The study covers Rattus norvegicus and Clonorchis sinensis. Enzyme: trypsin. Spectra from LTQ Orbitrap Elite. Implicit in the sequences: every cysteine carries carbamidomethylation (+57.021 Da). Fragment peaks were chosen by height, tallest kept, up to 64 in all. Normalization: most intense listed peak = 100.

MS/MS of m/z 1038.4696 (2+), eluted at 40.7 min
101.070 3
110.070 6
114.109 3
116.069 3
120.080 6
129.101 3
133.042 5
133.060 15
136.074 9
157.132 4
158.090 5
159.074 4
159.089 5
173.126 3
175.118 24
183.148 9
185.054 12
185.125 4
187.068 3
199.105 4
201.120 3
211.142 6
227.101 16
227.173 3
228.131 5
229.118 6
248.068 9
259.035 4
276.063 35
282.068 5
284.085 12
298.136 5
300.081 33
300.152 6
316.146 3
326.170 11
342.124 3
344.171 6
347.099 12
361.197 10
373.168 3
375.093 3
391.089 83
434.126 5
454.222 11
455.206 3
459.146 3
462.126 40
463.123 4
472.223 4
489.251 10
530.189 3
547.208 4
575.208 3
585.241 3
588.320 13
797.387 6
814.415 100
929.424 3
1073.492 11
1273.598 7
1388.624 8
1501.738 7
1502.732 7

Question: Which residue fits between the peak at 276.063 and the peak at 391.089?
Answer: A difference of 115.026 is observed; it matches aspartate (D), residue mass 115.027.

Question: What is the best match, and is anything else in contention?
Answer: DCDAILDSLGSDPEVQWR
ID confidence: confident, 99%
Could also be: none close

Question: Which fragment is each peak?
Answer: 814.415 y6 | 391.089 b3 | 462.126 b4 | 276.063 b2 | 175.118 y1 | 227.101 int(PE) | 588.320 y4 | 347.099 int(CDA) | 326.170 int(PEV) | 1073.492 y9 | 489.251 y3 | 361.197 y2 | 248.068 a2 | 1388.624 y12 | 1273.598 y11 | 229.118 int(LD) | 797.387 y6-NH3 | 300.152 int(DAI) | 344.171 y2-NH3 | 133.042 imm C(cam) | 158.090 y1-NH3 | 228.131 int(VQ) | 159.089 imm W | 298.136 int(LDS-H2O) | 159.074 int(DA-CO) | 472.223 y3-NH3 | 157.132 int(AI-CO) | 199.105 int(PE-CO) | 185.125 int(AI) | 575.208 b5 | 316.146 int(LDS) | 373.168 int(DSLG) | 342.124 int(DPE) | 187.068 int(DA) | 227.173 int(IL) | 101.070 imm Q | 201.120 int(SL) | 173.126 int(SL-CO)

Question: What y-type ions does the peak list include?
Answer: y1, y2, y3, y4, y6, y9, y11 and y12.

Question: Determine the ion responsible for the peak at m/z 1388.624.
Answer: At m/z 1388.624 the ion is y12, which denotes the last 12 residues (DSLGSDPEVQWR), charge 1+.

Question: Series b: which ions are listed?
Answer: b2, b3, b4 and b5.

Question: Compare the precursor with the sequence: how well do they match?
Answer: The theoretical value, m/z 1038.4706, yields a relative error of -0.9 ppm.